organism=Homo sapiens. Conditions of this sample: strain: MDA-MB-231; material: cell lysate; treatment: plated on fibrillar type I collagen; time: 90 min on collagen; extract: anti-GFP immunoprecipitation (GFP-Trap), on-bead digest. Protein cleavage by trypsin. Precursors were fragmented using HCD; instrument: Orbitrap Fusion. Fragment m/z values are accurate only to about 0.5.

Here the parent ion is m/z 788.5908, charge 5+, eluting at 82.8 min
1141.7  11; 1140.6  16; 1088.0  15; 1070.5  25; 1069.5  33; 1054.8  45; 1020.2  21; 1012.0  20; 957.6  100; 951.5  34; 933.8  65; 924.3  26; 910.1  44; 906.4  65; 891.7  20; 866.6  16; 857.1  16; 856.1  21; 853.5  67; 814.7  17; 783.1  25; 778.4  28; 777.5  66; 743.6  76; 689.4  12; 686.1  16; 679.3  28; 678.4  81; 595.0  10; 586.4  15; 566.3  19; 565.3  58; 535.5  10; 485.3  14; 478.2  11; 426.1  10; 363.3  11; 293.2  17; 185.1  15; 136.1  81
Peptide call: LALQLHPDRNPDDPQAQEKFQDLGAAYEVLSDSEK with an M+1 precursor - high
Calculated mass: 3936.9130 Da | Share of listed intensity explained: 72%
Peak labels: 136.1 imm Y | 185.1 b2 | 363.3 y3 | 478.2 y4 | 535.5 y9²⁺ | 565.3 y5 | 566.3 y5 M+1 | 678.4 y6 | 679.3 y6 M+1 | 686.1 b12²⁺ | 743.6 b13²⁺ or y20³⁺ | 777.5 y7 | 778.4 y7 M+1 | 853.5 b22³⁺ | 856.1 b15²⁺ | 891.7 b16²⁺ | 906.4 y8 | 910.1 b24³⁺ | 933.8 b25³⁺ | 1020.2 b18²⁺ | 1054.8 b28³⁺ | 1069.5 y9 | 1070.5 y9 M+1 | 1140.6 y10 or b10-H2O